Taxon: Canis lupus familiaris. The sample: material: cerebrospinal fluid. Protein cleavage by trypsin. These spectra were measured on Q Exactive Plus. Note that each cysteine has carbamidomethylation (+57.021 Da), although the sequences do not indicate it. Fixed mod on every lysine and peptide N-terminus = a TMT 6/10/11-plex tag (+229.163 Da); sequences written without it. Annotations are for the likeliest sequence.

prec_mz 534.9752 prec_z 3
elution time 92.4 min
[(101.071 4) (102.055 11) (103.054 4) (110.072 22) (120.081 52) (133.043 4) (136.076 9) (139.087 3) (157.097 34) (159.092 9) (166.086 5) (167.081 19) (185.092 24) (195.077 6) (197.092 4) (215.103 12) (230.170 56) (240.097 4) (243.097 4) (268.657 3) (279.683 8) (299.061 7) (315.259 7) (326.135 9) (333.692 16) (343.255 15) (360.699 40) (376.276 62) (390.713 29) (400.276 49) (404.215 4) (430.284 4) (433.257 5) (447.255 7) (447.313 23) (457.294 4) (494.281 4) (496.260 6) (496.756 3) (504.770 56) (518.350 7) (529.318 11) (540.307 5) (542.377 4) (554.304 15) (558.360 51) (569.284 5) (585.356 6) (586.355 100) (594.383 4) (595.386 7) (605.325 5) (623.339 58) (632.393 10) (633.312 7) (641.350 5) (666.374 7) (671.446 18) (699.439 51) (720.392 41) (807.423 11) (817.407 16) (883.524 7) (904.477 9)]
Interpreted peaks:
- 376.276: y1 +K
- 268.657: y2^2+ +C
- 623.339: y3 +S
- 720.392: y4 +P
- 360.699: y4^2+
- 807.423: y5 +S
- 404.215: y5^2+
- 904.477: y6 +P
- 343.255: b1 +L
- 400.276: b2 +G
- 586.355: b3 +W
- 699.439: b4 +I
- 883.524: b6 +PS
- 605.325: y3-18
- 315.259: a1
- 558.360: a3
- 671.446: a4
- 157.097: PS-28 internal
- 167.081: PS-18 internal
- 185.092: PS internal
- 133.043: C(cam) immonium
- 159.092: W immonium
- 230.170: cleaved tag
Peptide call: LGWIPSPSCK (0.99)
Mods: only the fixed ones | Precursor mass error: +2.0 ppm | Bonds covered: 9 of 9 | Residues whose order the peaks leave open: none
Likely interfering peptide: LGEHNIDVLEGNEQFINAAK [z=5] - y2 447.313, y3 518.350, b3 529.318, y4 632.393, b4 666.374